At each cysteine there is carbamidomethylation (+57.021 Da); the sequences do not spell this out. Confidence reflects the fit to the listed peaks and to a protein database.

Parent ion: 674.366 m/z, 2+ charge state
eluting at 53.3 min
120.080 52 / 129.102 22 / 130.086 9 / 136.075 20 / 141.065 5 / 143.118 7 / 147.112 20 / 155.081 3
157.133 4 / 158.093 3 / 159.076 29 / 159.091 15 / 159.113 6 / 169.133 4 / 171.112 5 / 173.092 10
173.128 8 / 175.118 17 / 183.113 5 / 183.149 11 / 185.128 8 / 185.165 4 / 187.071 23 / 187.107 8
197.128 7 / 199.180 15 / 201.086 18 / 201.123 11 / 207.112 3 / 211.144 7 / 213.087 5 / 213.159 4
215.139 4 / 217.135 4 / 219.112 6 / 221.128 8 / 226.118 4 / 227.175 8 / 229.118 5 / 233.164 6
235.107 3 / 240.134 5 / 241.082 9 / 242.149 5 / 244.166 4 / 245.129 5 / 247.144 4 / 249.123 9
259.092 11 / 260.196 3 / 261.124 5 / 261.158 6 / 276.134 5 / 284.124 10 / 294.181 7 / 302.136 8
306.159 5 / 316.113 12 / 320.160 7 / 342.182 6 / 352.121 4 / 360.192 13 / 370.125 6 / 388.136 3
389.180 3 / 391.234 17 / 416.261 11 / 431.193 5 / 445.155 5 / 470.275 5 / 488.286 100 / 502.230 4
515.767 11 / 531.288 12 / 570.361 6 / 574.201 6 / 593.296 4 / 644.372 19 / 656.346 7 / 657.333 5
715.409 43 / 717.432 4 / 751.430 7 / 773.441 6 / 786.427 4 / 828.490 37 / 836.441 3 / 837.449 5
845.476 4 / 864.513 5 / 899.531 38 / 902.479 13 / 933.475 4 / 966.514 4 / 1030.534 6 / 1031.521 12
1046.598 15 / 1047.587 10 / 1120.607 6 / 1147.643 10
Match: AETFALAIDQLR (50%) / AETFALALDQLR (50%)
The I/L forms fit the peaks equally well.
Ion assignments under the best match: 120.08 -> imm F, 158.09 -> y1-NH3, 173.09 -> a2, 175.12 -> y1, 201.09 -> b2, 284.12 -> b3-H2O, 302.14 -> b3, 320.16 -> int. TFA, 416.26 -> y3, 431.19 -> b4-H2O, 502.23 -> b5-H2O, 531.29 -> y4, 644.37 -> y5, 715.41 -> y6, 828.49 -> y7, 899.53 -> y8, 1046.60 -> y9, 1147.64 -> y10

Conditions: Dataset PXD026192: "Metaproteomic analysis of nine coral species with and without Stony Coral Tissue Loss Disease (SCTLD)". Sample details: organism: Meandrina meandrites; material: coral nubbin (tissue with skeleton). The protease used was trypsin. Source instrument: Orbitrap Fusion Lumos.